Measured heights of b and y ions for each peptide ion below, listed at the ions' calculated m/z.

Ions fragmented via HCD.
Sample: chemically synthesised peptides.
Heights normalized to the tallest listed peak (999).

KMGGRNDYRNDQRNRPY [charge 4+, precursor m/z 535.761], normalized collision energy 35
(279.134 20) [y2], (406.874 40) [y9+++], (417.222 999) [y6++], (461.229 649) [y10+++], (531.255 30) [b13+++], (531.757 180) [y8++],
(627.633 40) [y15+++], (654.299 480) [b11++], (671.314 60) [y16+++], (759.357 200) [b7]

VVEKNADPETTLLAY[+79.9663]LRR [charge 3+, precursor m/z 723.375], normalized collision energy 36
(175.119 140) [y1], (199.144 180) [b2], (328.187 20) [b3], (379.689 20) [y5++], (436.231 20) [y6++], (444.304 20) [y3],
(492.773 50) [y7++], (543.297 70) [y8++], (593.821 110) [y9++], (641.362 20) [b6], (658.342 20) [y10++], (687.334 160) [y4],
(706.869 999) [y11++], (756.389 140) [b7], (758.371 350) [y5], (764.382 80) [y12++], (799.901 130) [y13++], (856.922 190) [y14++],
(871.455 350) [y6], (920.969 60) [y15++], (982.484 20) [b9], (984.539 130) [y7], (1085.587 110) [y8], (1186.634 60) [y9],
(1412.730 90) [y11]

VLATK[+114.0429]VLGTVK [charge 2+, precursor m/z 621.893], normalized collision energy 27
(147.113 90) [y1], (213.160 450) [b2], (246.181 50) [y2], (284.197 130) [b3], (347.229 70) [y3], (385.245 50) [b4],
(404.250 300) [y4], (429.774 40) [y7++], (480.298 240) [y8++], (515.816 739) [y9++], (517.334 170) [y5], (572.358 290) [y10++],
(616.403 220) [y6], (627.382 100) [b5], (726.451 80) [b6], (839.535 120) [b7], (858.541 210) [y7], (896.556 30) [b8],
(959.588 410) [y8], (997.604 30) [b9], (1030.625 999) [y9], (1096.672 50) [b10], (1143.710 70) [y10]

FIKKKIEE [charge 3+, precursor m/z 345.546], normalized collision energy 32
(148.060 999) [y1], (261.160 192) [b2], (387.740 435) [y6++], (444.289 282) [b7++], (517.350 192) [b4], (518.282 320) [y4],
(645.445 154) [b5], (646.377 845) [y5], (774.472 307) [y6]

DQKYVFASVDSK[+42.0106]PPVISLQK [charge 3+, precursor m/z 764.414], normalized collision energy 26
(147.113 20) [y1], (244.093 20) [b2], (392.750 30) [y7++], (441.276 589) [y8++], (475.287 50) [y4], (526.329 30) [y9++],
(535.251 10) [b4], (577.280 10) [b10++], (588.372 40) [y5], (634.320 70) [b5], (781.388 50) [b6], (784.493 120) [y7],
(852.425 60) [b7], (881.545 999) [y8], (939.457 50) [b8], (1038.526 30) [b9], (1051.651 30) [y9], (1138.683 40) [y10],
(1153.552 70) [b10], (1240.584 90) [b11], (1253.710 60) [y11], (1410.690 60) [b12]

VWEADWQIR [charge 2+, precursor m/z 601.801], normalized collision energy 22
(175.119 60) [y1], (286.155 579) [b2], (288.203 50) [y2], (415.198 140) [b3], (416.262 50) [y3], (486.235 50) [b4],
(552.267 260) [y8++], (717.368 170) [y5], (787.341 20) [b6], (788.405 360) [y6], (917.448 999) [y7], (1028.484 20) [b8],
(1103.527 60) [y8]

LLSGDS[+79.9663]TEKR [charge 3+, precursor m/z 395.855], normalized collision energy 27
(175.119 380) [y1], (227.175 250) [b2], (303.214 370) [y2], (408.168 30) [y6++], (432.257 80) [y3], (436.679 250) [y7++],
(480.195 999) [y8++], (533.304 110) [y4], (536.737 180) [y9++], (700.303 40) [y5], (872.351 50) [y7], (959.383 40) [y8]

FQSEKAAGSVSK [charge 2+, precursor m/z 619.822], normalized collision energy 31
(147.113 250) [y1], (234.145 450) [y2], (276.134 659) [b2], (333.213 90) [y3], (363.166 130) [b3], (477.267 170) [y5],
(482.259 380) [y10++], (546.288 250) [y11++], (548.304 220) [y6], (619.341 829) [y7], (691.341 60) [b6], (747.436 230) [y8],
(762.378 70) [b7], (876.479 200) [y9], (906.432 90) [b9], (963.511 999) [y10], (1005.500 80) [b10], (1092.532 90) [b11]

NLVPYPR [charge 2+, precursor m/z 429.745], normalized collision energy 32
(175.119 40) [y1], (228.134 260) [b2], (266.648 100) [y4++], (272.172 120) [y2], (316.182 40) [y5++], (327.203 140) [b3],
(435.235 40) [y3], (532.288 999) [y4], (631.356 290) [y5]

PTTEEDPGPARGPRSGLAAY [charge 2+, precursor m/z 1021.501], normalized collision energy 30
(673.268 60) [b6], (685.370 999) [y14++], (742.884 10) [y15++], (1369.734 20) [y14]

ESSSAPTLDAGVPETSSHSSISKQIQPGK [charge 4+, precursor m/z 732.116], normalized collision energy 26
(217.082 30) [b2], (301.187 120) [y3], (304.114 10) [b3], (429.246 10) [y4], (462.183 50) [b5], (604.315 390) [y17+++],
(655.365 20) [y12++], (656.345 20) [y19+++], (660.284 20) [b7], (680.024 20) [y20+++], (742.397 10) [y14++], (773.368 10) [b8],
(792.921 60) [y15++], (795.379 10) [b24+++], (822.094 629) [y24+++], (845.773 40) [y25+++], (857.442 40) [y16++], (885.515 10) [y8],
(903.794 10) [y27+++], (905.968 999) [y17++], (955.503 30) [y18++], (984.013 140) [y19++], (1016.453 100) [b11], (1019.532 60) [y20++],
(1077.045 100) [y21++], (1115.521 20) [b12], (1133.587 40) [y22++], (1172.663 10) [y11], (1184.111 20) [y23++]

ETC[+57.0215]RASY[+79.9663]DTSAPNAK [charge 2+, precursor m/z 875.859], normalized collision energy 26
(147.113 50) [y1], (218.150 60) [y2], (332.193 30) [y3], (429.246 999) [y4], (500.283 180) [y5], (547.229 50) [b4],
(618.266 40) [b5], (688.362 310) [y7], (710.266 30) [b12++], (760.814 120) [y13++], (802.806 170) [b14++], (811.337 150) [y14++],
(1063.355 270) [b8], (1133.451 60) [y10], (1204.488 40) [y11], (1251.435 110) [b10], (1322.472 579) [b11], (1533.568 50) [b13]